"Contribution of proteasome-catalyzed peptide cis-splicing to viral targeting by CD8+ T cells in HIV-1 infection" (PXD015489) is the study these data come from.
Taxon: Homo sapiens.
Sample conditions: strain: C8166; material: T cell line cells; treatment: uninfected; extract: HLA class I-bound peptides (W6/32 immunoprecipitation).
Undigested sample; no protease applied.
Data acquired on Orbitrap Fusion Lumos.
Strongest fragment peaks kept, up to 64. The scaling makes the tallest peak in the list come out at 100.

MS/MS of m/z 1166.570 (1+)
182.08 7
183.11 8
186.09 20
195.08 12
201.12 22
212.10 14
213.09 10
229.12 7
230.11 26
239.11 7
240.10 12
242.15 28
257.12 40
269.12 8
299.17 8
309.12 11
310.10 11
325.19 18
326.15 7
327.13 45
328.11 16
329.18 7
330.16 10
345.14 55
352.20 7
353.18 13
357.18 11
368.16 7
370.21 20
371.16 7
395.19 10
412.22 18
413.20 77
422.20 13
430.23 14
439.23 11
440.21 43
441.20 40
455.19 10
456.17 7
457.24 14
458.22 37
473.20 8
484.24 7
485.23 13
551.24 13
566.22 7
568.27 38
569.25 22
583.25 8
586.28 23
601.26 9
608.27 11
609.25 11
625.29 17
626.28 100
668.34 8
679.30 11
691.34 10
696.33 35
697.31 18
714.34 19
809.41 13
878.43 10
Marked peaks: 182.08: y1+ | 230.11: b2+ | 242.15: int. GAL | 257.12: int. QGA | 299.17: int. IQG | 329.18: int. GALS | 330.16: int. TDI | 345.14: b3+ | 357.18: int. DIQ | 370.21: int. IQGA | 430.23: a4+ | 458.22: b4+ | 568.27: b5-H2O+ | 569.25: b5-NH3+ | 586.28: b5+ | 625.29: b6-H2O+ | 626.28: b6-NH3+ | 691.34: y7-H2O+ | 696.33: b7-H2O+ | 697.31: b7-NH3+ | 714.34: b7+ | 809.41: b8-H2O+
Plausible peptides:
1. QTDIQGALSAY | very high, 99%
Chemical formula: C50H79N13O19
Calculated monoisotopic mass: 1165.5615 Da
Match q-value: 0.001
Protein: RNA polymerase-associated protein CTR9 homolog (CTR9, Q6PD62)
Position in protein: 424-434